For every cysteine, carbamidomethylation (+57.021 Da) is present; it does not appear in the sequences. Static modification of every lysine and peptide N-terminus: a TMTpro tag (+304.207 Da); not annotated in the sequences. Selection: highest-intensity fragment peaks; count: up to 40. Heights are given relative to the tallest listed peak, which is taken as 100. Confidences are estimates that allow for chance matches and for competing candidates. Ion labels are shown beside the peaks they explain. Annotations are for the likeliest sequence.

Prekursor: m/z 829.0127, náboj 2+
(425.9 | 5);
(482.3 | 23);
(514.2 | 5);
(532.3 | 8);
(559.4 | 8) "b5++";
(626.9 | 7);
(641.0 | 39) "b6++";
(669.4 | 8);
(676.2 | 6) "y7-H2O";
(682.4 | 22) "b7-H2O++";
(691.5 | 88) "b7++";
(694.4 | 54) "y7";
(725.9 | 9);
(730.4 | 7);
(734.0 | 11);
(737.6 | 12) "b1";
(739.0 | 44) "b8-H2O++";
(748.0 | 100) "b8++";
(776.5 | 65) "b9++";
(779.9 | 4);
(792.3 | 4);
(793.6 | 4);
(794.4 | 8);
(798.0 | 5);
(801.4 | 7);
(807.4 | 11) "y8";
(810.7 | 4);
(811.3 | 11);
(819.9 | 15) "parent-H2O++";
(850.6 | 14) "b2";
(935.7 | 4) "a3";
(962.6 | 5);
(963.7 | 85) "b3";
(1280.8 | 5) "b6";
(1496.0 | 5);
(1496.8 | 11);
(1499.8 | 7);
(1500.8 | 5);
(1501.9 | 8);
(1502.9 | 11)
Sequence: KLLPGYTIGS
ID confidence: 0.99
Mods: only the fixed ones | Formula: C65[13C]14H131N13[15N]4O20 | Precursor mass error: +0.1 ppm | Share of listed intensity explained: 76% | Backbone bonds with an ion: 8 of 9 | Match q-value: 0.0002 | Source protein: Maltose/maltodextrin ABC transporter, substrate binding periplasmic protein MalE (KY5_2223, A0A291Q685) | Taxon: Streptomyces formicae

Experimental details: The specimen is from Streptomyces formicae. Experimental condition: material: whole-cell biomass; medium: SFM agar; time: 5 days growth. Cleaved with trypsin. Fragmentation by CID; spectra measured on Orbitrap Eclipse. Fragment m/z values are accurate only to about 0.5.